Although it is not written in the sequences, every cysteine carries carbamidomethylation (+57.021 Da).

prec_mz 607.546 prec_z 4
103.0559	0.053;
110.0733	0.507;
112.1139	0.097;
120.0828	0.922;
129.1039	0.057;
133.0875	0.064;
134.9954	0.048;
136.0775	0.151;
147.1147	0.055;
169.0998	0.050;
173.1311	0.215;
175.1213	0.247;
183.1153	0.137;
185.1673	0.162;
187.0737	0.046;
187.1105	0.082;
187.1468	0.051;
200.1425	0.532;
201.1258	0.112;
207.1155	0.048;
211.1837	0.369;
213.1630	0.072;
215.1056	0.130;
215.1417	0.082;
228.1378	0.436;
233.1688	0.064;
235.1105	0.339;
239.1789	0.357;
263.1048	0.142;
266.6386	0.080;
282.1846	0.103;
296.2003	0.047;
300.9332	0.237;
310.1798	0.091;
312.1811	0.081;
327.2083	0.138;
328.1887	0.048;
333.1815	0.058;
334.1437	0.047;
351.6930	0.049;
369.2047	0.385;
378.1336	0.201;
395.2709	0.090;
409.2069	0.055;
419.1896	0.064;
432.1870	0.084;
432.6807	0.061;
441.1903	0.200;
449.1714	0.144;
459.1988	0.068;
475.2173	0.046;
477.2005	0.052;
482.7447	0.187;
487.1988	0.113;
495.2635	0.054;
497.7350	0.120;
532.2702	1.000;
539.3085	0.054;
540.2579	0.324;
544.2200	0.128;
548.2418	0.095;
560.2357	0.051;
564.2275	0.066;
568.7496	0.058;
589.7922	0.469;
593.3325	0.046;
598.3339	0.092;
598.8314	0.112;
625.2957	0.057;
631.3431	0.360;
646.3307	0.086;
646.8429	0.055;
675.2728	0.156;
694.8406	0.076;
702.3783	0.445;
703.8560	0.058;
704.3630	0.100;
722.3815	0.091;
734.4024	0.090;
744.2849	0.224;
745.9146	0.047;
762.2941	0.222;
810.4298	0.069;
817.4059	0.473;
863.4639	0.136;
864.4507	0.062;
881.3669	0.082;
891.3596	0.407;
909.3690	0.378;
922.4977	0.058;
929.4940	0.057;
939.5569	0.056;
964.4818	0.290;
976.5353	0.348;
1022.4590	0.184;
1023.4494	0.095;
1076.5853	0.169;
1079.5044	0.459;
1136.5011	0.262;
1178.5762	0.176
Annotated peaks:
* 175.1213 = y1 +R
* 312.1811 = y2 +H
* 369.2047 = y3 +G
* 532.2702 = y4 +Y
* 266.6386 = y4 2+
* 631.3431 = y5 +V
* 702.3783 = y6 +A
* 351.6930 = y6 2+
* 817.4059 = y7 +D
* 409.2069 = y7 2+
* 964.4818 = y8 +F
* 482.7447 = y8 2+
* 1079.5044 = y9 +D
* 540.2579 = y9 2+
* 1178.5762 = y10 +V
* 589.7922 = y10 2+
* 646.3307 = y11 2+ +L
* 487.1988 = b4
* 544.2200 = b5 +G
* 762.2941 = b7 +MS
* 909.3690 = b8 +F
* 1022.4590 = b9 +L
* 1136.5011 = b10 +N
* 568.7496 = b10 2+
* 625.2957 = b11 2+ +L
* 694.8406 = y12-NH3 2+
* 744.2849 = b7-H2O
* 891.3596 = b8-H2O
* 560.2357 = b10-NH3 2+
* 185.1673 = internal-LV-CO
* 187.0737 = internal-DA
* 187.1105 = internal-VD-CO
* 200.1425 = internal-LN-CO
* 207.1155 = internal-SF-CO
* 213.1630 = internal-LV
* 215.1056 = internal-VD
* 228.1378 = internal-LN
* 235.1105 = internal-SF
* 263.1048 = internal-DF
* 327.2083 = internal-NLV
* 328.1887 = internal-LVD
* 334.1437 = internal-FDA
* 378.1336 = internal-DFD
* 449.1714 = internal-DFDA
* 110.0733 = imm. H
* 120.0828 = imm. F
* 136.0775 = imm. Y
Putative IDs:
1. SDFHGMSFLNLVDFDAVYGHR [very strong]
Molecular formula: C110H155N29O32S | Theoretical neutral mass: 2426.1114 Da | Intensity explained: 68% | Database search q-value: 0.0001 | Organism: Brochothrix thermosphacta | Measured neutral mass: 2426.155 Da

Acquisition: Sample details: material: bacterial cells; medium: meat simulation medium; time: exponential growth phase. Proteins were proteolysed with trypsin. The instrument was Q Exactive HF-X, and the fragmentation method was HCD.